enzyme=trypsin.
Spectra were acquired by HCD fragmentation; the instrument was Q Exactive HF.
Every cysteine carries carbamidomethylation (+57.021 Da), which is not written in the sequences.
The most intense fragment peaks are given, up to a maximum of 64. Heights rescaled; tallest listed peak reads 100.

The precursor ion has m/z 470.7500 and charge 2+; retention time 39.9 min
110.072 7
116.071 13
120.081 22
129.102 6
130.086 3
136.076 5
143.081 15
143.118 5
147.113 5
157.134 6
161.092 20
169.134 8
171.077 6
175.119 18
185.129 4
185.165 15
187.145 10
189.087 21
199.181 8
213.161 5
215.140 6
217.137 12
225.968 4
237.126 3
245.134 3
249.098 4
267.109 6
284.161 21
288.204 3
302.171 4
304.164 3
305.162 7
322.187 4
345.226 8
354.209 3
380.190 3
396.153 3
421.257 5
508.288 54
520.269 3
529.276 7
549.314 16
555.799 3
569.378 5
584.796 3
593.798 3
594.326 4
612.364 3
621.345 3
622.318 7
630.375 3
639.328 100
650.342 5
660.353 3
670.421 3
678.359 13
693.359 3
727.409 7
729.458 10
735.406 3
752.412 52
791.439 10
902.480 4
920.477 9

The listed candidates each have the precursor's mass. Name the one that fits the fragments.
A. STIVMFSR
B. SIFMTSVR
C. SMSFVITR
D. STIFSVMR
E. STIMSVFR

Candidate E: STIMSVFR.

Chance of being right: 99%
Labelled peaks:
120.08: immonium F
161.09: a2
171.08: b2-H2O
175.12: y1
187.15: TI-CO internal
189.09: b2
215.14: TI internal
217.14: IM-CO internal
245.13: IM internal
284.16: b3-H2O
302.17: b3
305.16: y2-NH3
322.19: y2
421.26: y3
508.29: y4
639.33: y5
752.41: y6